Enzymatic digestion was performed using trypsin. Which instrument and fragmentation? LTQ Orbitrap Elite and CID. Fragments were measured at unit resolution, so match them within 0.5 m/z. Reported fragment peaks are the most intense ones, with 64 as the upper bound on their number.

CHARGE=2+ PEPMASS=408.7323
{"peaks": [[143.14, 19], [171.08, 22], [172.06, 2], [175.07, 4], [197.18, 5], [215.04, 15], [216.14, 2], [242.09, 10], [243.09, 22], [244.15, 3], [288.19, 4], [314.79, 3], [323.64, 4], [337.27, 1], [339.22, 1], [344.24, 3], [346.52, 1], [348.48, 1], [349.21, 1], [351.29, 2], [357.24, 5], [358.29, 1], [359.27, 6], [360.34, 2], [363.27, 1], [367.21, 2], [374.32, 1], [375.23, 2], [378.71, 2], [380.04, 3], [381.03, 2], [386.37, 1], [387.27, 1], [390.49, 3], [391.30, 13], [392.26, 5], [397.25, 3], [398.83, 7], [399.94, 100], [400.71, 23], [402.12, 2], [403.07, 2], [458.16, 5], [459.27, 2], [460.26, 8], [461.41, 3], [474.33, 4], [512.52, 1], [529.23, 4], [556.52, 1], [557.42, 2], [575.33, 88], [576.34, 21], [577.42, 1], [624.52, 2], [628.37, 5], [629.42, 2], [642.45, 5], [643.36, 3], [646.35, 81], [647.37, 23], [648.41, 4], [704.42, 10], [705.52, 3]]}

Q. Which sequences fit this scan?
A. GLADTAIR (prob. 99%)

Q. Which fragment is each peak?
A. 175.07 -> y1 | 288.19 -> y2 | 359.27 -> y3 | 460.26 -> y4 | 575.33 -> y5 | 646.35 -> y6 | 323.64 -> y6++ | 171.08 -> b2 | 242.09 -> b3 | 357.24 -> b4 | 458.16 -> b5 | 529.23 -> b6 | 642.45 -> b7 | 628.37 -> y6-H2O | 143.14 -> a2 | 399.94 -> precursor-H2O++ | 358.29 -> b4 M+1 | 360.34 -> y3 M+1 | 459.27 -> b5 M+1 | 461.41 -> y4 M+1 | 576.34 -> y5 M+1 | 629.42 -> y6-H2O M+1 | 643.36 -> b7 M+1 | 647.37 -> y6 M+1

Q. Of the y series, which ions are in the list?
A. y1, y2, y3, y4, y5 and y6.

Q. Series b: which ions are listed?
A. b2, b3, b4, b5, b6 and b7.

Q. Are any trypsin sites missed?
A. It has none.